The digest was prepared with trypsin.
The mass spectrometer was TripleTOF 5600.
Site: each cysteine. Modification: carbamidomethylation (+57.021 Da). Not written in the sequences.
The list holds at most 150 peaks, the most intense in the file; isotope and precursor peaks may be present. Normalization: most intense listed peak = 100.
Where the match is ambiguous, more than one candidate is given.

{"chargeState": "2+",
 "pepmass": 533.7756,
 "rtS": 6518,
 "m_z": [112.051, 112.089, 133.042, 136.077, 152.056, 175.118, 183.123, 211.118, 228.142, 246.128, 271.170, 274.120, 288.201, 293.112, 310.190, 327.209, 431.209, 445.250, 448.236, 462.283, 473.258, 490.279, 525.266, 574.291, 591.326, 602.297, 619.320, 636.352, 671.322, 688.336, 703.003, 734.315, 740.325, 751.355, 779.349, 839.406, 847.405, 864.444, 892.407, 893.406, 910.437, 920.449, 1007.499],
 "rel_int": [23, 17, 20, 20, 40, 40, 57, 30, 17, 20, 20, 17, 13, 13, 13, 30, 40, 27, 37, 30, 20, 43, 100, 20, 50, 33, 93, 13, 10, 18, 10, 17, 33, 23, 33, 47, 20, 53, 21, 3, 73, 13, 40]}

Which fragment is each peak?
525.266 is prec-NH3 2+, 619.320 is b5, 910.437 is y7, 591.326 is a5, 839.406 is y6, 490.279 is b4, 175.118 is y1, 431.209 is y3-NH3, 448.236 is y3, 602.297 is b5-NH3, 740.325 is y5, 779.349 is b6, 211.118 is b2-NH3, 327.209 is b3, 462.283 is a4, 751.355 is a6, 133.042 is imm. C(cam), 136.077 is imm. Y, 246.128 is int(CL-CO), 271.170 is y2-NH3, 473.258 is b4-NH3, 228.142 is b2, 274.120 is int(CL), 288.201 is y2, 293.112 is int(YE), 310.190 is b3-NH3

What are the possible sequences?
1. RAVYECLR | 99%

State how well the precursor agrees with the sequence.
The calculated m/z is 533.7768, so the error is -2.2 ppm.

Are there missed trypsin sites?
The count is 1, after R1.